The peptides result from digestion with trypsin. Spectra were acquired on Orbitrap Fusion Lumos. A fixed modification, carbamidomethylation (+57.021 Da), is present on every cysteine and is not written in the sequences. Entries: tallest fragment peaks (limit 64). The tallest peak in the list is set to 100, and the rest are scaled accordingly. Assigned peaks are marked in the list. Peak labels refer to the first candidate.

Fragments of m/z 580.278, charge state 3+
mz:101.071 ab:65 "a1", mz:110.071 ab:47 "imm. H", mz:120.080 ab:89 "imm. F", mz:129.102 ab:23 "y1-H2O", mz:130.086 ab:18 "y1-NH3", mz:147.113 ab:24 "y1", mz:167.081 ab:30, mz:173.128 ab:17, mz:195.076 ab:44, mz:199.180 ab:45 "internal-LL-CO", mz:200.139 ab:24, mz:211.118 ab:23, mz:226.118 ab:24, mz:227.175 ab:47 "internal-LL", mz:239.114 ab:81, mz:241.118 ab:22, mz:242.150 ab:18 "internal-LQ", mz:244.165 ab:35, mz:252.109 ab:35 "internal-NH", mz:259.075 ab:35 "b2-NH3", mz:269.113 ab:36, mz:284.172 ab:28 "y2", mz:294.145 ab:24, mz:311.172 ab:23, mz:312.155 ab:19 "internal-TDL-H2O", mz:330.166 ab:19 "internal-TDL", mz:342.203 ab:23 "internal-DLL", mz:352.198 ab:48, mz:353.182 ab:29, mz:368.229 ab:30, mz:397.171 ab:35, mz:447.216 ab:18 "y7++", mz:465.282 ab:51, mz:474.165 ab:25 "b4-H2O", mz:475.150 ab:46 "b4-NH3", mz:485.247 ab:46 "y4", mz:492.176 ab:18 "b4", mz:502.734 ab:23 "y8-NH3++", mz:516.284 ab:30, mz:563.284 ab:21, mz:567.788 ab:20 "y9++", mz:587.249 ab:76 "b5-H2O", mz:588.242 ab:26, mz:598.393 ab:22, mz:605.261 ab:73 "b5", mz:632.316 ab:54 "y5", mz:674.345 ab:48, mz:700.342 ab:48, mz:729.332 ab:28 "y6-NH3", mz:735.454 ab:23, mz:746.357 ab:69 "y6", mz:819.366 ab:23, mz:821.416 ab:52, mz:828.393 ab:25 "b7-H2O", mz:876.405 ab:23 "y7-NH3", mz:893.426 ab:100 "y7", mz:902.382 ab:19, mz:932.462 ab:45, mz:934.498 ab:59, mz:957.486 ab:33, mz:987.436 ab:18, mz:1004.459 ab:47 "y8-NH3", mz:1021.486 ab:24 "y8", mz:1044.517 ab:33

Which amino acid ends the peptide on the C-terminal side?
That is lysine (K).

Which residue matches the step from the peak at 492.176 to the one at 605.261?
Delta = 113.085; match: leucine or isoleucine (L/I) (residue mass 113.084).

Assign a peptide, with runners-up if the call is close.
QM(+15.99)TDLLQFNFSNHK (0.99)